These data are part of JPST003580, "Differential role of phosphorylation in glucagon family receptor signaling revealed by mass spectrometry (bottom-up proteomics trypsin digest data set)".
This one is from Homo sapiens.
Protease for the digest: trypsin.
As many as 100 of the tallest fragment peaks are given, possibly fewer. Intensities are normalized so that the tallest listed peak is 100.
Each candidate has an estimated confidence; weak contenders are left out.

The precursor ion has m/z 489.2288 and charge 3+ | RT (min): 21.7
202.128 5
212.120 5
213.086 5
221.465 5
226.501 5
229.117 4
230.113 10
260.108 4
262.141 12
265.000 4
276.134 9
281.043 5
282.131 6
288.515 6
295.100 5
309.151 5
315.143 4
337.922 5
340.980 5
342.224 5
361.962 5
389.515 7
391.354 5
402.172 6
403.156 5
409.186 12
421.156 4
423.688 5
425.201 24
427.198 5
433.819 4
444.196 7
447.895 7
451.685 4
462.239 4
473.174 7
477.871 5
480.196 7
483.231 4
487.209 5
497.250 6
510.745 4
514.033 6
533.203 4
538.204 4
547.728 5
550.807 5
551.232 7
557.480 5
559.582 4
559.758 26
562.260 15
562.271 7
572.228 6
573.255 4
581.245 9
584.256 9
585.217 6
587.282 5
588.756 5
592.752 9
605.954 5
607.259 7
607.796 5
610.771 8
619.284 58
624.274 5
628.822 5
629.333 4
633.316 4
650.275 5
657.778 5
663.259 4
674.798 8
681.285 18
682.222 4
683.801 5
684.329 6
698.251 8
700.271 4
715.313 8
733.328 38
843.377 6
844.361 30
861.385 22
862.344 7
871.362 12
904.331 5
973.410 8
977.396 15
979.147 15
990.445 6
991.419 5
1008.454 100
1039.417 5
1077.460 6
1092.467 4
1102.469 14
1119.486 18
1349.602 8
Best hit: VETQFQNGHYDK
Confidence: 0.99
Calculated monoisotopic mass: 1464.6634 Da
Precursor mass error: +0.8 ppm
Explained intensity: 48%
Bonds covered: 9 of 11
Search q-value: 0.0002
Protein's organism: Homo sapiens
Measured neutral mass: 1464.665 Da
Order taken from the database: T3-Q4, D11-K12
Peak assignments:
* 229.117 = b2
* 230.113 = TQ internal
* 262.141 = y2
* 276.134 = QF internal
* 425.201 = y3
* 483.231 = prec-H2O 3+
* 559.758 = y9-H2O 2+
* 562.260 = y4
* 587.282 = b5-H2O
* 610.771 = y10-NH3 2+
* 619.284 = y5
* 674.798 = y11-H2O 2+
* 683.801 = y11 2+
* 715.313 = y6-H2O
* 733.328 = y6
* 843.377 = y7-H2O
* 844.361 = y7-NH3
* 861.385 = y7
* 990.445 = y8-H2O
* 991.419 = y8-NH3
* 1008.454 = y8
* 1119.486 = y9-NH3
* 1349.602 = y11-NH3